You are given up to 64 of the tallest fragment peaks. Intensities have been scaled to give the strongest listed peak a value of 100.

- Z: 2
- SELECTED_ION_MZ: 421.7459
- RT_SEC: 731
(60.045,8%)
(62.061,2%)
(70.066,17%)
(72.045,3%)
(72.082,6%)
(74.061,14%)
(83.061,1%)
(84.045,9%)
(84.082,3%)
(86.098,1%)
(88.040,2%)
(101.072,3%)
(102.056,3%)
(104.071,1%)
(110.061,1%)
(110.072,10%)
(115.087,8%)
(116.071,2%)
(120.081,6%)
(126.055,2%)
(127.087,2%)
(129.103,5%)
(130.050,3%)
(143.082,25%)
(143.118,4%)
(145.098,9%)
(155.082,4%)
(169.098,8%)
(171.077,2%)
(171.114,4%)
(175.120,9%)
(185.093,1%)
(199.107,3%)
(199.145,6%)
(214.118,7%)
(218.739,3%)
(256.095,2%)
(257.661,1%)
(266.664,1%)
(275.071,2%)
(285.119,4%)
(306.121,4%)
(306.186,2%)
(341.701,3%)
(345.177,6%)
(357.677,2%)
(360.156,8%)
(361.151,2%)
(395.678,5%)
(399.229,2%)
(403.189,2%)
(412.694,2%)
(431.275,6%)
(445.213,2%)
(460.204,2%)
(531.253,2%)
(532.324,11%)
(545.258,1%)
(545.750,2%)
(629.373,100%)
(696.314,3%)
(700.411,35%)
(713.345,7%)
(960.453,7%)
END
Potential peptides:
1. AAAPTGAKR [98%]
PTMs: none | Error: +0.3 ppm | Explained intensity: 61% | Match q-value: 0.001 | Protein: RNA exonuclease 1 homolog (REXO1, Q8N1G1) | Residues: 742-750 | Taxon: Homo sapiens | Residues whose order the peaks leave open: G6-K8
Annotated peaks: 70.066 -> imm P | 74.061 -> imm T | 84.082 -> imm K-NH3 | 115.087 -> a2 | 143.082 -> b2 | 169.098 -> internal AP | 171.114 -> internal PT-CO | 175.120 -> y1 | 199.107 -> internal PT | 214.118 -> b3 | 257.661 -> y5-H2O(2+) | 266.664 -> y5(2+) | 306.186 -> y6-H2O(2+) | 341.701 -> y7-H2O(2+) | 431.275 -> y4 | 532.324 -> y5 | 629.373 -> y6 | 700.411 -> y7

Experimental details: The sample was prepared from Homo sapiens. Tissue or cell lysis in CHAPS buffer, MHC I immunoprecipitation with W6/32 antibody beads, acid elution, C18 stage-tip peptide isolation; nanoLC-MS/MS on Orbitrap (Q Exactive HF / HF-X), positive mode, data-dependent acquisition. Sample details: extract: MHC class I immunoprecipitated peptides. Protease digestion: not performed.